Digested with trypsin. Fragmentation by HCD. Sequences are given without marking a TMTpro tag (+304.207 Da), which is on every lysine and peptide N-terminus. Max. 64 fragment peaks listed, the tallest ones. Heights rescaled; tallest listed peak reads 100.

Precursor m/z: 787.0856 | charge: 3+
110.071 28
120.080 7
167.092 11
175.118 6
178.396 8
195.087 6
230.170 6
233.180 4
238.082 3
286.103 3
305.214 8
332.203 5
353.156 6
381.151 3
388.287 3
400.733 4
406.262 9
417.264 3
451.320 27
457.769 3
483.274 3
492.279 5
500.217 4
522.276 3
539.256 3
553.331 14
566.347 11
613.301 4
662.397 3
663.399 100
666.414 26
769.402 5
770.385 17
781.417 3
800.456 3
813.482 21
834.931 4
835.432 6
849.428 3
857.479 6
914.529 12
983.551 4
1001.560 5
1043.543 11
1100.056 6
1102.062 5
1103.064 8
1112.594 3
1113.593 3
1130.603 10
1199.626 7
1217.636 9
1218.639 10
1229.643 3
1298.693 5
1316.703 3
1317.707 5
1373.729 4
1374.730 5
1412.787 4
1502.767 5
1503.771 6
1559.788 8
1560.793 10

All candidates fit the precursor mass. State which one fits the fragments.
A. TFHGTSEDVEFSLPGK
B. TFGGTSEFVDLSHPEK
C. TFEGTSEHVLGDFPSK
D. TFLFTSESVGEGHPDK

The peptide is TFLFTSESVGEGHPDK (D). The matched b and y ions number 4 for A, 3 for B, 3 for C and 22 for D.

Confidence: near certain
What each peak is: y1 451.32, y2 566.35, y3 663.40, y3 2+ 332.20, y4 800.46, y4 2+ 400.73, y5 857.48, y7 1043.54, y7 2+ 522.28, y9 1229.64, b1 406.26, b2 553.33, b3 666.41, b4 813.48, b5 914.53, b6 1001.56, b7 1130.60, b8 1217.64, b9 1316.70, b10 1373.73, b11 1502.77, b12 1559.79, b6-H2O 983.55, b7-H2O 1112.59, b8-H2O 1199.63, b9-H2O 1298.69, int GH-CO 167.09, int GH 195.09, int GEGH 381.15, immonium H 110.07, immonium F 120.08, intact tag 305.21, b7-H2O iso1 1113.59, b8 iso1 1218.64, b9 iso1 1317.71, b10 iso1 1374.73, b11 iso1 1503.77, b12 iso1 1560.79